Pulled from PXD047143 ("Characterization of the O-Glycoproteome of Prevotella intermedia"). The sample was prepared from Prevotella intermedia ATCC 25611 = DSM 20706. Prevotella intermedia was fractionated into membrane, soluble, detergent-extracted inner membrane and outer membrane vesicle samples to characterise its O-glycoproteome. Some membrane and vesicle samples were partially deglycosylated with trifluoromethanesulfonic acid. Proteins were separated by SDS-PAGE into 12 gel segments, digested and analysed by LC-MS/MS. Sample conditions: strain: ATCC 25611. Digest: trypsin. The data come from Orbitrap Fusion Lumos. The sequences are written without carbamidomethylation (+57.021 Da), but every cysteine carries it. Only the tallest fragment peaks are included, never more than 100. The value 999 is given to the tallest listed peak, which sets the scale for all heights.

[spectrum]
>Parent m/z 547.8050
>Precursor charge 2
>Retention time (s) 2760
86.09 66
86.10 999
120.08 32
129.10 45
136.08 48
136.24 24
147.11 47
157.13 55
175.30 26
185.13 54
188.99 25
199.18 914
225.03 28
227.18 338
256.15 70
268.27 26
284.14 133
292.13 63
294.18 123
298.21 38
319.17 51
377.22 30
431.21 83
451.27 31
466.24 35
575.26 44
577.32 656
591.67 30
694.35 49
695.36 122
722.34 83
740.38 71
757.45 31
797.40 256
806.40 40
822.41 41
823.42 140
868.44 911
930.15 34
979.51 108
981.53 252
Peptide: ILAGYPWFK
P(correct): 0.99
Mods: none; Chemical formula: C57H79N11O11; Calculated monoisotopic mass: 1093.5961 Da; Mass error: -0.6 ppm; Matched intensity: 83%; Cleavages seen: 7 of 8; Precursor neutral mass: 1093.595 Da
What each peak is: 86.10 -> imm. L/I; 199.18 -> a2; 868.44 -> y7; 577.32 -> y4; 227.18 -> b2; 797.40 -> y6; 981.53 -> y8; 284.14 -> PW internal; 294.18 -> y2; 431.21 -> PWF internal; 740.38 -> y5; 256.15 -> PW-CO internal; 292.13 -> AGY internal; 157.13 -> LA-CO internal; 185.13 -> LA internal; 136.08 -> imm. Y; 147.11 -> y1; 129.10 -> y1-H2O; 298.21 -> b3; 120.08 -> imm. F